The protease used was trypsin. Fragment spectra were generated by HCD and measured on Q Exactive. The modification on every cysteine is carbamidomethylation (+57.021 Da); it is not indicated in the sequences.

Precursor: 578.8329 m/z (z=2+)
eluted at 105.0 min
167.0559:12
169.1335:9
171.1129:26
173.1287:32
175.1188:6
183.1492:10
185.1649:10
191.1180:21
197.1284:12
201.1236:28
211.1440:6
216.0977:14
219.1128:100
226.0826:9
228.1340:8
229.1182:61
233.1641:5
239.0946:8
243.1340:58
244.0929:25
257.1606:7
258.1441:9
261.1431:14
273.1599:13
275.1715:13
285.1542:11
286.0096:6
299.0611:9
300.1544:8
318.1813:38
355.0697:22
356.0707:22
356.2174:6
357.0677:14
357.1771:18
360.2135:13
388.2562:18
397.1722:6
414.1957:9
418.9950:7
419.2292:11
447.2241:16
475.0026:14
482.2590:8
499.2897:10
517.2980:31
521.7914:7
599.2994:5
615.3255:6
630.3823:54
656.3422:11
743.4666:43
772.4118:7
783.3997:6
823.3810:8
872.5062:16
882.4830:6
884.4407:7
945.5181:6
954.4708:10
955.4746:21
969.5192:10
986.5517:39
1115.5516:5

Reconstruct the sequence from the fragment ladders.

The precursor m/z of 578.8329 at charge 2+ translates to a neutral mass of 1155.651 Da.

For the y series, read from the C-terminus and start from water plus a proton (19.018):
y2 275.1715: +256.1537 = a gap that fits K + Q (order open)
y3 388.2562: +113.0847 = L/I
y4 517.2980: +129.0418 = E
y5 630.3823: +113.0843 = L/I
y6 743.4666: +113.0843 = L/I
y7 872.5062: +129.0396 = E
y8 986.5517: +114.0455 = N
MH+ minus the last y ion: 170.11 = a gap that fits A + V, or G + L/I (order open)

b series (read from the N-terminus; start 1.007, a proton):
b2 171.1129: +170.1056 = a gap that fits A + V, or G + L/I (order open)
b3 285.1542: +114.0413 = N
b4 414.1957: +129.0415 = E

What the steps support is [170.1056 Da]NELLEL[256.1537 Da]; they leave the rest open. L stands for leucine or isoleucine, which have the same mass.

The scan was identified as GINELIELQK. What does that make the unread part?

170.1056 = GI (calculated 170.106)
256.1537 = QK (calculated 256.154)
Calculated mass 1155.650 Da; observed 1155.651 Da.

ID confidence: 99%
Assigned peaks: {"275.1715": "y2", "388.2562": "y3", "517.2980": "y4", "630.3823": "y5", "743.4666": "y6", "872.5062": "y7", "986.5517": "y8", "171.1129": "b2", "285.1542": "b3", "414.1957": "b4", "258.1441": "y2-NH3", "499.2897": "y4-H2O", "969.5192": "y8-NH3", "397.1722": "b4-NH3", "257.1606": "a3", "356.2174": "ELI internal", "357.1771": "INE internal"}